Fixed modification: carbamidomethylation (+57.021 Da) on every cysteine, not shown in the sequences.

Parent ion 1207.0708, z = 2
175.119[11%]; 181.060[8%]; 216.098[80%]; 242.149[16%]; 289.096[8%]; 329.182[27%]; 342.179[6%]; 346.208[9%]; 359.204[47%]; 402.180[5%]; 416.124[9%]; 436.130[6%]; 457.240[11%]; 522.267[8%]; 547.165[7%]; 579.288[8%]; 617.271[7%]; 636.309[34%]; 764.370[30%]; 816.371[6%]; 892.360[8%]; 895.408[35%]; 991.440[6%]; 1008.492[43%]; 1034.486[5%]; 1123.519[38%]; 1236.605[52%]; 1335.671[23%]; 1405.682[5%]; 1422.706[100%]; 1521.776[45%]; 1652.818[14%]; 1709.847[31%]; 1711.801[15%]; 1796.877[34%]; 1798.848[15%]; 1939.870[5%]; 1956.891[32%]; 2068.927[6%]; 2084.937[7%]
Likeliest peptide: SQLQCSGMVSVLDLMQGGYPSR (prob. 0.99)
Modifications: only the fixed ones
Molecular formula: C100H165N29O34S3
Monoisotopic mass: 2412.1236 Da
Error: +1.4 ppm
Share of listed intensity explained: 90%
Cleavages seen: 19 of 21
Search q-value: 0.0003
Protein's organism: Homo sapiens
Fragment ions:
m/z 175.119: y1 +R
m/z 359.204: y3 +PS
m/z 522.267: y4 +Y
m/z 579.288: y5 +G
m/z 636.309: y6 +G
m/z 764.370: y7 +Q
m/z 895.408: y8 +M
m/z 1008.492: y9 +L
m/z 1123.519: y10 +D
m/z 1236.605: y11 +L
m/z 1335.671: y12 +V
m/z 1422.706: y13 +S
m/z 1521.776: y14 +V
m/z 1652.818: y15 +M
m/z 1709.847: y16 +G
m/z 1796.877: y17 +S
m/z 1956.891: y18 +C
m/z 216.098: b2 +SQ
m/z 329.182: b3 +L
m/z 457.240: b4 +Q
m/z 617.271: b5 +C
m/z 892.360: b8 +SGM
m/z 991.440: b9 +V
m/z 342.179: y3-NH3
m/z 1405.682: y13-NH3
m/z 1939.870: y18-NH3
m/z 242.149: int. QL
m/z 289.096: int. QC
m/z 402.180: int. LQC
m/z 436.130: int. CSGM

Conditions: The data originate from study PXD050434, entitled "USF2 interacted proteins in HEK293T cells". Organism(s): Homo sapiens. The proteins underwent trypsin digestion. Fragmentation was carried out by HCD, with Orbitrap Exploris 240 as the instrument.